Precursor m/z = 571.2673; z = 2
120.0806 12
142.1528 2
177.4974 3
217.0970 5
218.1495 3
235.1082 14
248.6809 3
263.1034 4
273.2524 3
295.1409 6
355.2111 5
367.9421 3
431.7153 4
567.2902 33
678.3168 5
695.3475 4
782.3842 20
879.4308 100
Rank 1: FDPSQPDHAK
Reliability: very high
Elemental formula: C50H72N14O17; Theoretical neutral mass: 1140.5200 Da; Precursor mass error: +0.1 ppm; Explained intensity: 88%; Source protein: Probable RNA-binding protein CG14230 (LOC113495090, A0A7E5VMD2); Taxon: Trichoplusia ni; Neutral mass: 1140.520 Da
Marked peaks: imm. F at 120.0806 | y2 at 218.1495 | a2 at 235.1082 | b2 at 263.1034 | y3 at 355.2111 | y5 at 567.2902 | y6-NH3 at 678.3168 | y6 at 695.3475 | y7 at 782.3842 | y8 at 879.4308

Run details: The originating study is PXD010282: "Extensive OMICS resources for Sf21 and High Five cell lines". Species in the dataset: Spodoptera frugiperda and Trichoplusia ni. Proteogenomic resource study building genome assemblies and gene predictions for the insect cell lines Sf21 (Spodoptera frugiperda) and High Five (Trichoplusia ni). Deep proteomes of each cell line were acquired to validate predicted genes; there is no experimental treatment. Experimental condition: strain: High Five; material: cells; extract: tryptic peptides, high pH reversed-phase prefractionated; method: MaxQuant Andromeda peak list, HCD FTMS. Enzyme used for proteolysis: trypsin. Charge deconvolution was applied to those fragments whose charge was readable.